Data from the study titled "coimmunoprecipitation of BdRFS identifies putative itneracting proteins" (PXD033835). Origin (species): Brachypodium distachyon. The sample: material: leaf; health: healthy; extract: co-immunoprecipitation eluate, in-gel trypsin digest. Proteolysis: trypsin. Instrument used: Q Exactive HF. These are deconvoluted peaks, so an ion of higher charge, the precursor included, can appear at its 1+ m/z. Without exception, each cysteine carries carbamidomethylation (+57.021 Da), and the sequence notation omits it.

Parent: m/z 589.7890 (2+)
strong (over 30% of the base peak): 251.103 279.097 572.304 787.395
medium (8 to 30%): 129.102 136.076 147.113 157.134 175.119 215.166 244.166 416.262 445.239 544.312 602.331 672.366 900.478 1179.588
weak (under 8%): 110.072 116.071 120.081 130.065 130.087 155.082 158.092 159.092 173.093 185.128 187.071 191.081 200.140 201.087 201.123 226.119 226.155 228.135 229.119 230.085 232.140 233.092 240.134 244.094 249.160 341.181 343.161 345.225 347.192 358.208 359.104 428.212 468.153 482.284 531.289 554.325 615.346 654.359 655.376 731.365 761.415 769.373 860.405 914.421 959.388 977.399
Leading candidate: DYLDGAVSNPK - 99%
Modifications: none | Elemental formula: C51H79N13O19 | Calculated mass: 1177.5615 Da | Explained intensity: 61% | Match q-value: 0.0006 | From protein: Phosphoglycerate kinase (LOC100831948, I1HI25) | Protein positions: 254-264 | Taxon: Brachypodium distachyon
Fragment ions:
a2 251.103
y8 787.395
b2 279.097
immonium Y 136.076
y7 672.366
y9 900.478
y1-H2O 129.102
y2 244.166
y4 445.239
y5 544.312
y1 147.113
int LD-CO 201.123
int DGA 244.094
y1-NH3 130.087
y3 358.208
y2-H2O 226.155
y4-NH3 428.212
int LD 229.119
y7-H2O 654.359
int GAV 228.135
int DGAV 343.161
y3-NH3 341.181
y6 615.346